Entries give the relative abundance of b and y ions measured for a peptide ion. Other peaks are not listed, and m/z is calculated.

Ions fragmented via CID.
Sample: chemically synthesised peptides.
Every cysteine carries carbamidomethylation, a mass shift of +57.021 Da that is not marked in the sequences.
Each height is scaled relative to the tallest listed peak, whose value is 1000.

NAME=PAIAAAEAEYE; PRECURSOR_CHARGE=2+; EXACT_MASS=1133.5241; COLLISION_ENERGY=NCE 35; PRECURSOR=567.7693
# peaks
(169.097, 10)[b2] (282.181, 120)[b3] (311.124, 610)[y2] (353.218, 100)[b4] (424.255, 250)[b5] (440.166, 200)[y3] (495.293, 900)[b6] (511.203, 810)[y4] (624.335, 980)[b7] (640.246, 760)[y5]
(695.372, 300)[b8] (711.283, 320)[y6] (782.320, 110)[y7] (824.415, 1000)[b9] (853.357, 190)[y8] (987.478, 560)[b10]

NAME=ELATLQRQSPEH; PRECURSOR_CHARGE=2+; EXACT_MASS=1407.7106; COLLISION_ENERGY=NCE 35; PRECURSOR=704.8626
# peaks
(243.134, 56)[b2] (285.119, 28)[y2] (314.171, 56)[b3] (382.172, 611)[y3] (415.219, 28)[b4] (469.204, 139)[y4] (497.757, 83)[y8^2] (528.303, 28)[b5] (548.281, 472)[y9^2] (562.807, 56)[b10^2]
(583.799, 528)[y10^2] (597.263, 83)[y5] (640.341, 306)[y11^2] (656.361, 139)[b6] (753.364, 306)[y6] (812.462, 111)[b7] (881.422, 361)[y7] (940.521, 361)[b8] (994.506, 250)[y8] (1027.553, 1000)[b9]
(1095.554, 194)[y9] (1124.606, 56)[b10] (1166.591, 111)[y10] (1253.648, 889)[b11]

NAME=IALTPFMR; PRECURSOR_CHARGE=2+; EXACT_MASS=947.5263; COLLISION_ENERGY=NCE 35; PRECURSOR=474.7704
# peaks
(175.119, 40)[y1] (185.128, 320)[b2] (275.644, 40)[y4^2] (298.213, 100)[b3] (326.168, 20)[y5^2] (382.710, 150)[y6^2] (399.260, 220)[b4] (418.228, 30)[y7^2] (453.228, 90)[y3] (550.281, 420)[y4]
(651.328, 240)[y5] (764.412, 1000)[y6] (774.422, 20)[b7] (835.449, 90)[y7]

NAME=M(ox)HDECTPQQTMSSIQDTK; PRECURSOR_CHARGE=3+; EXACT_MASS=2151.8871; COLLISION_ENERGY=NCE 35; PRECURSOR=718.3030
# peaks
(248.160, 62)[y2] (363.187, 109)[y3] (389.701, 31)[y7^2] (395.628, 16)[b6^2] (400.129, 31)[b3] (444.155, 31)[b7^2] (455.221, 62)[y8^2] (491.246, 266)[y4] (505.745, 31)[y9^2] (508.184, 125)[b8^2]
(529.171, 47)[b4] (569.774, 156)[y10^2] (572.213, 391)[b9^2] (604.330, 625)[y5] (622.737, 844)[b10^2] (633.803, 94)[y11^2] (682.330, 1000)[y12^2] (688.257, 750)[b11^2] (689.202, 172)[b5] (691.362, 734)[y6]
(731.773, 125)[b12^2] (732.854, 94)[y13^2] (775.289, 125)[b13^2] (778.394, 1000)[y7] (790.249, 578)[b6] (812.869, 47)[y14^2] (831.831, 125)[b14^2] (877.390, 47)[y15^2] (887.302, 94)[b7] (895.861, 312)[b15^2]
(909.435, 578)[y8] (934.904, 78)[y16^2] (953.374, 281)[b16^2] (1003.433, 219)[y17^2] (1010.482, 328)[y9] (1015.361, 172)[b8] (1138.541, 78)[y10] (1143.419, 78)[b9] (1266.599, 16)[y11] (1363.652, 16)[y12]

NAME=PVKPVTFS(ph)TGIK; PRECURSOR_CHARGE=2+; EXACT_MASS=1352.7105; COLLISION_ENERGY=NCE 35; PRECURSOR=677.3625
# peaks
(325.223, 50)[b3] (418.266, 20)[y4] (521.345, 30)[b5] (579.302, 60)[y10^2] (585.264, 20)[y5] (628.836, 1000)[y11^2] (732.333, 10)[y6] (769.461, 20)[b7] (833.380, 20)[y7] (932.449, 50)[y8]
(1029.502, 150)[y9]

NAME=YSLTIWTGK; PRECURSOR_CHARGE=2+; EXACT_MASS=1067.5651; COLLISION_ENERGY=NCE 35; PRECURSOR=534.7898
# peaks
(204.134, 40)[y2] (251.103, 340)[b2] (305.182, 120)[y3] (364.187, 30)[b3] (409.742, 110)[y7^2] (465.234, 140)[b4] (491.261, 530)[y4] (578.318, 90)[b5] (604.345, 420)[y5] (705.393, 820)[y6]
(764.398, 30)[b6] (818.477, 1000)[y7] (865.445, 20)[b7] (905.509, 200)[y8] (922.467, 20)[b8]

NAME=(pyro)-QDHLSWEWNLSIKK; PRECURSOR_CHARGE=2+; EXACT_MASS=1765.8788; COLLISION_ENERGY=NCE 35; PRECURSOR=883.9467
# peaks
(275.208, 50)[y2] (364.125, 600)[b3] (388.292, 50)[y3] (444.769, 10)[y7^2] (475.324, 170)[y4] (477.209, 350)[b4] (509.290, 10)[y8^2] (533.225, 10)[b8^2] (564.241, 350)[b5] (588.408, 100)[y5]
(590.246, 10)[b9^2] (602.330, 20)[y9^2] (645.846, 110)[y10^2] (646.788, 90)[b10^2] (690.304, 20)[b11^2] (702.451, 290)[y6] (750.321, 160)[b6] (770.917, 830)[y12^2] (810.894, 80)[b13^2] (828.431, 30)[y13^2]
(888.530, 130)[y7] (1017.573, 560)[y8] (1065.443, 150)[b8] (1179.485, 180)[b9] (1203.652, 590)[y9] (1290.684, 1000)[y10] (1292.569, 330)[b10] (1379.601, 90)[b11] (1403.768, 130)[y11] (1492.686, 50)[b12]
(1620.781, 60)[b13]

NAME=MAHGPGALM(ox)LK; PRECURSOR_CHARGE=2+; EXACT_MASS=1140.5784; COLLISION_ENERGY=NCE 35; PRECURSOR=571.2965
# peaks
(260.197, 10)[y2] (340.144, 140)[b3] (397.165, 100)[b4] (407.232, 20)[y3] (441.702, 20)[b9^2] (470.258, 1000)[y9^2] (505.776, 70)[y10^2] (520.316, 30)[y4] (551.240, 10)[b6] (622.277, 20)[b7]
(735.361, 20)[b8] (745.428, 260)[y7] (802.449, 400)[y8] (882.396, 30)[b9] (939.508, 20)[y9] (995.480, 30)[b10]

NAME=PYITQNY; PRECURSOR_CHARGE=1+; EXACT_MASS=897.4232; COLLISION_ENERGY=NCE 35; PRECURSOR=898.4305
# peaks
(261.123, 90)[b2] (296.124, 80)[y2] (374.207, 210)[b3] (424.183, 120)[y3] (475.255, 220)[b4] (525.230, 330)[y4] (603.314, 630)[b5] (638.314, 140)[y5] (717.357, 1000)[b6] (801.378, 30)[y6]

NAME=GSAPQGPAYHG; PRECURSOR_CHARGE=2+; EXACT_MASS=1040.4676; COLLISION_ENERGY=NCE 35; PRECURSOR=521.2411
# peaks
(376.162, 20)[y3] (413.696, 1000)[y8^2] (441.209, 30)[b5] (449.214, 210)[y9^2] (483.725, 20)[b10^2] (498.231, 20)[b6] (544.251, 40)[y5] (601.273, 100)[y6] (826.384, 90)[y8]

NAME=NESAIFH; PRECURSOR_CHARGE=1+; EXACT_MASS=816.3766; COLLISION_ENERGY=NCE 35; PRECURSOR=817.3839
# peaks
(244.093, 100)[b2] (303.145, 1000)[y2] (331.125, 60)[b3] (402.162, 270)[b4] (416.229, 310)[y3] (487.266, 220)[y4] (515.246, 540)[b5] (574.298, 740)[y5] (662.314, 650)[b6] (703.341, 100)[y6]

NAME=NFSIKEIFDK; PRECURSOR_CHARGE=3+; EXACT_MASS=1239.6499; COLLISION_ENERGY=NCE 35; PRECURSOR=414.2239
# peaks
(147.113, 150)[y1] (205.108, 40)[y3^2] (261.650, 260)[y4^2] (262.119, 310)[b2] (295.668, 780)[b5^2] (326.171, 70)[y5^2] (349.151, 20)[b3] (360.190, 310)[b6^2] (390.219, 40)[y6^2] (409.208, 1000)[y3]
(446.761, 30)[y7^2] (462.235, 10)[b4] (490.277, 50)[y8^2] (522.292, 740)[y4] (547.779, 470)[b9^2] (563.811, 550)[y9^2] (590.330, 140)[b5] (651.335, 420)[y5] (719.372, 290)[b6] (832.456, 40)[b7]